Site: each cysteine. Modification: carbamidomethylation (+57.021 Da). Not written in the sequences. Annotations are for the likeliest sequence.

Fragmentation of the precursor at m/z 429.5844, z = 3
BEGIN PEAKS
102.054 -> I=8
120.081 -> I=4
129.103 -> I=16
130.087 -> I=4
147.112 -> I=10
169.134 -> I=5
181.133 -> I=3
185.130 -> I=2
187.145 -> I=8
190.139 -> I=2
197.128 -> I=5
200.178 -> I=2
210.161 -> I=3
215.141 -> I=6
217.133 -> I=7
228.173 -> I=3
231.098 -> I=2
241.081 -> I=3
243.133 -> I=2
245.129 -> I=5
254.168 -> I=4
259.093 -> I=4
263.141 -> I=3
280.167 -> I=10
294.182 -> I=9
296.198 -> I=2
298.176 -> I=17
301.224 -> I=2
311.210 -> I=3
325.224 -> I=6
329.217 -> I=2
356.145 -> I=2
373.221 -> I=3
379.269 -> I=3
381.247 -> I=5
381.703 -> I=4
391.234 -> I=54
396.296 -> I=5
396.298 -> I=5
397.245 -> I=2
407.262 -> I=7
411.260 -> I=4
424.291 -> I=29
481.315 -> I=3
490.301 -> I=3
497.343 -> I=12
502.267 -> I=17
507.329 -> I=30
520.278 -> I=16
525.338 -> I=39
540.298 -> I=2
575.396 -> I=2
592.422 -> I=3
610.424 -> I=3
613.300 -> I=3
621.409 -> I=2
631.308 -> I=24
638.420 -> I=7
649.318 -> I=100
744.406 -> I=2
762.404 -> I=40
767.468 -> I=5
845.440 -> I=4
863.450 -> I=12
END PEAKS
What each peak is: 147.11 is y1 | 294.18 is y2 | 391.23 is y3 | 520.28 is y4 | 649.32 is y5 | 762.40 is y6 | 381.70 is y6++ | 863.45 is y7 | 228.17 is b2 | 325.22 is b3 | 424.29 is b4 | 525.34 is b5 | 638.42 is b6 | 767.47 is b7 | 129.10 is y1-H2O | 130.09 is y1-NH3 | 373.22 is y3-H2O | 502.27 is y4-H2O | 631.31 is y5-H2O | 845.44 is y7-H2O | 210.16 is b2-H2O | 407.26 is b4-NH3 | 507.33 is b5-H2O | 254.17 is b5-H2O++ | 200.18 is a2 | 396.30 is a4 | 497.34 is a5 | 610.42 is a6 | 169.13 is VP-CO internal | 187.15 is TI-CO internal | 197.13 is VP internal | 215.14 is TI internal | 217.13 is PF-CO internal | 231.10 is EE-CO internal | 241.08 is EE-H2O internal | 243.13 is IE internal | 245.13 is PF internal | 259.09 is EE internal | 280.17 is PVT-H2O internal | 296.20 is VPV internal | 298.18 is PVT internal | 356.15 is EEP internal | 397.25 is VPVT internal | 411.26 is PVTI internal | 102.05 is imm E | 120.08 is imm F
Candidate: KVPVTIEEPFK (secure)
Modified residues: none
Chemical formula: C61H99N13O17
Mass error: +2.5 ppm
Share of listed intensity explained: 92%
Protein: Vitellogenin-1 (A0A1Z5LIL2)
Position in protein: 1034-1044
Observed mass: 1285.731 Da
Order not fixed by the main ion series: K1-V2

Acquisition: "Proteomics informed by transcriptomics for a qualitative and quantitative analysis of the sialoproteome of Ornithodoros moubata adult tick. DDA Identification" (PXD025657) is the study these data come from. Taxonomy: Ornithodoros moubata. Saliva of adult Ornithodoros moubata ticks was analysed separately for females and males to characterise the salivary proteome. Three biological replicate saliva pools per sex were run by label-free DDA LC-MS/MS. Sample details: material: saliva; time: adult. Digestion: trypsin. These spectra were measured on TripleTOF 6600.